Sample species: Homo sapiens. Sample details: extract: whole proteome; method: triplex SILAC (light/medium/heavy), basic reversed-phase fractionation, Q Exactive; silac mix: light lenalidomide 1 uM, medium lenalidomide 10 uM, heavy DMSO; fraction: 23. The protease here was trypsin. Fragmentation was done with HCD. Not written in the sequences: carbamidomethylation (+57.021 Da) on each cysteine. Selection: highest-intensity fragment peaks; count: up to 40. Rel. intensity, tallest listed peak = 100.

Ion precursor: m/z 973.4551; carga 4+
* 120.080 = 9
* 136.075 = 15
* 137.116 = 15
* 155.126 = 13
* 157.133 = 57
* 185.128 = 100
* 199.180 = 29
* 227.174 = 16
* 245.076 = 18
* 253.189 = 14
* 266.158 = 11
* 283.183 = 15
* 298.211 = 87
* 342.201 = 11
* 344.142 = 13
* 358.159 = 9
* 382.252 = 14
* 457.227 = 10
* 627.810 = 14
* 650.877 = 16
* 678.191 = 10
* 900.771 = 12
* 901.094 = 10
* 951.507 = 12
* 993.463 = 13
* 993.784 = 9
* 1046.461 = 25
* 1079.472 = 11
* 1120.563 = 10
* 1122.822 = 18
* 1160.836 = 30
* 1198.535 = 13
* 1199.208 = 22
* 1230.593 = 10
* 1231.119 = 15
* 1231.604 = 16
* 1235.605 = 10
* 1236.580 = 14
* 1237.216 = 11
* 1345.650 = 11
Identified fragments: b2 (185.128) | b3 (298.211) | a2 (157.133) | y29^3 (1160.836) | internal LL-CO (199.180) | y26^3 (1046.461) | internal DE (245.076) | internal LL (227.174) | immonium Y (136.075) | internal DEV (344.142) | y30^3 (1198.535) | y27^3 (1079.472) | internal LID (342.201) | internal IDEV (457.227) | y21^2 (1230.593) | internal IDE (358.159)
Sequence: ALLIDEVCCQNDGPHSALYTMM[Oxidation]KDQYANYVVQK
Est. probability: 0.30
Alternatives: ALLIDEVCCQNDGPHSALYTM[Oxidation]MKDQYANYVVQK 0.25
Too few site-determining ions to place the modification firmly.
Precursor neutral mass: 3889.791 Da